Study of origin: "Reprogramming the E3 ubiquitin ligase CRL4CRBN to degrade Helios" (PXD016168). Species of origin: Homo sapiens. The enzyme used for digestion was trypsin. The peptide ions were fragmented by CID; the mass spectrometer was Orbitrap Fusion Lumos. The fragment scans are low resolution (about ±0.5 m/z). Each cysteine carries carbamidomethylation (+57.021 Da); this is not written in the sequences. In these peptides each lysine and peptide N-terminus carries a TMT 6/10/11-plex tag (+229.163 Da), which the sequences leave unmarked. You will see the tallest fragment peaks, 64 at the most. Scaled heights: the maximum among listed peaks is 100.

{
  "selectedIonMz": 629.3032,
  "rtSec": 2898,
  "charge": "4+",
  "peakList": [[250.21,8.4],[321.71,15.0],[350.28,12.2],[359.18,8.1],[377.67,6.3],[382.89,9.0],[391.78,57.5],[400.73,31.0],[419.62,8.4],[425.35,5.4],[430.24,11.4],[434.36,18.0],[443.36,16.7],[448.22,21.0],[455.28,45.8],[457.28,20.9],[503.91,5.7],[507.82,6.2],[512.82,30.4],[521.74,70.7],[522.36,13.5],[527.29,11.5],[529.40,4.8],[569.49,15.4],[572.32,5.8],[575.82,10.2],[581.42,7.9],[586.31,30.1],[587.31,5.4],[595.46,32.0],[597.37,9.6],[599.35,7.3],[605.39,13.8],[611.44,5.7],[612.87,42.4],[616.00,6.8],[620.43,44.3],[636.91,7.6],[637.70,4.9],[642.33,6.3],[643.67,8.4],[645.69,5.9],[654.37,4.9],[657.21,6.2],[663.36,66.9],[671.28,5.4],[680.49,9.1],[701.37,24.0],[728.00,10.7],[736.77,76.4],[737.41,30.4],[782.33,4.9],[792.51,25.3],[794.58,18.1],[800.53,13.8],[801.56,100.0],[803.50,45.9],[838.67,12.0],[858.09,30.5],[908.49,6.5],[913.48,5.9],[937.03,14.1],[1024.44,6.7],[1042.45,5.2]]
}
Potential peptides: {"CHDGTIEFTSIDAHN[Deamidated]GVAPSR": "confident"}
PTMs: deamidation on N15; Chemical formula: C103[13C]4H165N30[15N]O37S; Cleavages seen: 17 of 20; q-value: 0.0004; Protein match: Serine/threonine-protein kinase VRK1 (VRK1, Q99986); Residues: 220-240; Protein's organism: Homo sapiens
Matched peaks: 321.71 is b3^2 | 350.28 is b4^2 | 359.18 is y3 | 400.73 is b5^2 | 419.62 is y8^2 | 430.24 is y4 | 455.28 is y9^2 | 457.28 is b6^2 | 503.91 is y10-18^2 | 512.82 is y10^2 | 521.74 is b7^2 | 527.29 is b2 | 529.40 is y5 | 569.49 is y11^2 | 586.31 is y6 | 587.31 is y6 isotope | 595.46 is b8^2 | 605.39 is b14^3 | 612.87 is y12^2 | 642.33 is b3 | 654.37 is y13-18^2 | 663.36 is y13^2 | 671.28 is a4 | 680.49 is b10-18^2 | 701.37 is y7 | 728.00 is y14-18^2 | 736.77 is y14^2 | 782.33 is b5-18 | 792.51 is y15-18^2 | 794.58 is b12-18^2 | 800.53 is b5 | 801.56 is y15^2 | 803.50 is b12^2 | 838.67 is b13^2 or y8 | 858.09 is y16^2 | 908.49 is y17^2 | 913.48 is b6 | 937.03 is y18^2 | 1042.45 is b7